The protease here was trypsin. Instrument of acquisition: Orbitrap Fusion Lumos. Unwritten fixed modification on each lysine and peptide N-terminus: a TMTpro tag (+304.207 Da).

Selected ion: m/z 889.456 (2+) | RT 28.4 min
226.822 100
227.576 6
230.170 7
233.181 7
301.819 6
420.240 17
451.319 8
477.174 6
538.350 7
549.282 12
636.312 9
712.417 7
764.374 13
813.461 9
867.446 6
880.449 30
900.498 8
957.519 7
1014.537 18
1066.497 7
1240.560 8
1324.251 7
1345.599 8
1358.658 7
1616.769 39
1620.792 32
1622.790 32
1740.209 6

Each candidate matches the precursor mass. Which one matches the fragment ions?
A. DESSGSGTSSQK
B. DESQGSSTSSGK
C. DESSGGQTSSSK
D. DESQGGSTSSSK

D; DESQGGSTSSSK. Count of matched b and y ions: 5 for A, 8 for B, 10 for C and 14 for D.

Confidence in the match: near certain
Assignments:
ion	m/z
parent-H2O²⁺	880.449
y_8	1014.537
b_1	420.240
b_4	764.374
b_2	549.282
y_5	813.461
b_3	636.312
y_6	900.498
b_10	1240.560
y_1	451.319
y_11	1358.658
y_4	712.417
b_8	1066.497
y_7	957.519
y_2	538.350